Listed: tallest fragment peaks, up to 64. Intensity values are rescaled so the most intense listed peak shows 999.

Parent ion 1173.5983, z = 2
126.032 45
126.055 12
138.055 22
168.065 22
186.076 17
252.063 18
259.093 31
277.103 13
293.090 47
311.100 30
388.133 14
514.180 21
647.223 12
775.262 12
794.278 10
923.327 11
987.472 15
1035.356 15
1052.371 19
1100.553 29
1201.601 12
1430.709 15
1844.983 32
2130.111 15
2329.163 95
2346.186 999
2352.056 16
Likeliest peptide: SEAVDRVTELTTQTNNLQQAK
ID confidence: 0.90
Next best: none found
Mods: none | Monoisotopic mass: 2345.1823 Da | Share of listed intensity explained: 70% | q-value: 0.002 | Neutral mass: 2345.182 Da | Order not fixed by the main ion series: S1-E2, A3-D5, R6-E9, T12-Q13, T14-K21
Fragment matches:
mz,ion
1844.983,y16+
2130.111,y19+
987.472,b9+
1100.553,b10+
1201.601,b11+
1430.709,b13+
2346.186,parent+

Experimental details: Sample species: Exaiptasia diaphana. Sample details: material: whole anemones; extract: TiO2 phosphopeptide enrichment after high pH fractionation. enzyme=trypsin. Peaks come from MaxQuant's processed lists, in which most multiply charged fragments are given as 1+.